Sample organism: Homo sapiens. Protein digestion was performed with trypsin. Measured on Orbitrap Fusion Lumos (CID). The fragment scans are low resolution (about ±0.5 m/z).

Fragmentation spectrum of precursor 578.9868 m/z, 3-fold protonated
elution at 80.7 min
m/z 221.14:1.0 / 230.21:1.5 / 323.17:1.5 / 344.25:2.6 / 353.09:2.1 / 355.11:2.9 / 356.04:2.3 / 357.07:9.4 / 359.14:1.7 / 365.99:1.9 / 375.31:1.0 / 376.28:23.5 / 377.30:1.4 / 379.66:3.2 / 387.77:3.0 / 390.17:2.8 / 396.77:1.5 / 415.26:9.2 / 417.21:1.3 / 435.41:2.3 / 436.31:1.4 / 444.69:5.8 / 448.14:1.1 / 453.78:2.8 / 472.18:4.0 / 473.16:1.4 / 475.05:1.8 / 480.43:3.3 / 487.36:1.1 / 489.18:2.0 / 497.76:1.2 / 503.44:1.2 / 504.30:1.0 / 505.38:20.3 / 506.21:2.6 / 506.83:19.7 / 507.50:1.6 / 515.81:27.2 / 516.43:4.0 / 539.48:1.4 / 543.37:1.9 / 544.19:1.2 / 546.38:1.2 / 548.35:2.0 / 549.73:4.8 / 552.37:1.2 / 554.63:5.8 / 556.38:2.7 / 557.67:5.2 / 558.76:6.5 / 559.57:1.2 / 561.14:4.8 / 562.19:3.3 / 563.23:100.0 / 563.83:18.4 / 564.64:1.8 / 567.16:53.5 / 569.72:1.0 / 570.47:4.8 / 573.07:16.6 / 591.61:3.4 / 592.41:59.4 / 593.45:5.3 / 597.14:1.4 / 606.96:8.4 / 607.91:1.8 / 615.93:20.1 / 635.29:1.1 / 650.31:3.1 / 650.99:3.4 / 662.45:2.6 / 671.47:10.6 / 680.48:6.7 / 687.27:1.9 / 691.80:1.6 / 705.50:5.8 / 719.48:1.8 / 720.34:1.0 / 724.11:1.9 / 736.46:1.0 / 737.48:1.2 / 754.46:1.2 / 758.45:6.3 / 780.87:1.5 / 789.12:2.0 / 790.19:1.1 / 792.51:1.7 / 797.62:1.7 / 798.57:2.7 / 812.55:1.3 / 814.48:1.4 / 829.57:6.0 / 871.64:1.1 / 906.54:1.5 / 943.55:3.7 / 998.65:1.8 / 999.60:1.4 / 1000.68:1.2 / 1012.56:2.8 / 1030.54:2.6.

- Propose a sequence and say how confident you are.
  (tmt)-C(cam)TGPLANSLSEK(tmt) [secure, 99%]

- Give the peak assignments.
  376.28 (y1), 377.30 (y1 iso1), 390.17 (b1), 415.26 (b6++), 453.78 (y6++), 505.38 (y2), 506.21 (y2 iso1), 506.83 (b8-H2O++), 515.81 (b8++), 563.23 (b9-H2O++), 573.07 (precursor-H2O+++), 592.41 (y3), 593.45 (y3 iso1), 606.96 (b10-H2O++), 615.93 (b10++), 671.47 (b11-H2O++), 680.48 (b11++), 705.50 (y4), 758.45 (b5), 829.57 (b6), 943.55 (b7), 1012.56 (b8-H2O), 1030.54 (b8)

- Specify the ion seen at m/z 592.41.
  The m/z 592.41 peak is y3, meaning the last 3 residues (SEK), charge 1+.

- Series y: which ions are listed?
  y1, y2, y3, y4 and y6.

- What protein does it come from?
  E3 ubiquitin-protein ligase CBL-B (CBLB, Q13191), residues 686 to 697.